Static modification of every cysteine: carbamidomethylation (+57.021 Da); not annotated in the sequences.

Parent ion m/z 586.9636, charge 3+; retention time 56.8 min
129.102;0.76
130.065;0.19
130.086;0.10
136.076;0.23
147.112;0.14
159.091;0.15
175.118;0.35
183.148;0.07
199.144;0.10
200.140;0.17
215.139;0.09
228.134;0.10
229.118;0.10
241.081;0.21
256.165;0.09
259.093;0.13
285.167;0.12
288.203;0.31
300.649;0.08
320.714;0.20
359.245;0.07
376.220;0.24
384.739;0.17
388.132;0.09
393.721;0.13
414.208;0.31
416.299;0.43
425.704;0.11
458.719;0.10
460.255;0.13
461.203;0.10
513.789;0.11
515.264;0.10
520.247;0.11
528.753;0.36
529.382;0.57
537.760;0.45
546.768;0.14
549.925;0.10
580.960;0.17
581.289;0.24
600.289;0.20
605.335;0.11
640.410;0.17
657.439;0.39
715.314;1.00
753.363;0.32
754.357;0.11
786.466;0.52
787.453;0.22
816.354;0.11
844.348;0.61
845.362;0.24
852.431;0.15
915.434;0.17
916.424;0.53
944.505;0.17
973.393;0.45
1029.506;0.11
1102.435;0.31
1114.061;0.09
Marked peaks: imm. W at 159.091, y1 at 175.118, y3-NH3^2 at 200.140, EE-H2O internal at 241.081, EE internal at 259.093, b2 at 285.167, y2 at 288.203, b4^2 at 300.649, y5-NH3^2 at 320.714, y6-H2O^2 at 384.739, EEE internal at 388.132, b3 at 414.208, y3 at 416.299, y8-H2O^2 at 513.789, y4 at 529.382, p-H2O^3 at 580.960, p-NH3^3 at 581.289, b4 at 600.289, y5-NH3 at 640.410, y5 at 657.439, b5 at 715.314, b6 at 844.348, b7 at 973.393, b8 at 1102.435
Proposed peptide: RQEWDEEEQLKLR (0.99)
Modifications: none | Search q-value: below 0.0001 | Protein: YerI (BATR1942_00855, A0ABN3ZAE1) | Measured neutral mass: 1757.869 Da | Residues whose order the peaks leave open: R1-Q2

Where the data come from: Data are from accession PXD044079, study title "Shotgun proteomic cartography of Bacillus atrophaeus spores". Origin (species): Bacillus atrophaeus ATCC 9372. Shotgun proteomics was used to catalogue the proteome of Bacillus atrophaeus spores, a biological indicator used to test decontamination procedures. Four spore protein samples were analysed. Sample details: strain: ATCC 9372; material: spores; extract: SDS-PAGE single band, trypsin digest. Digestion protease: trypsin. Mass spectrometer used: Q Exactive HF.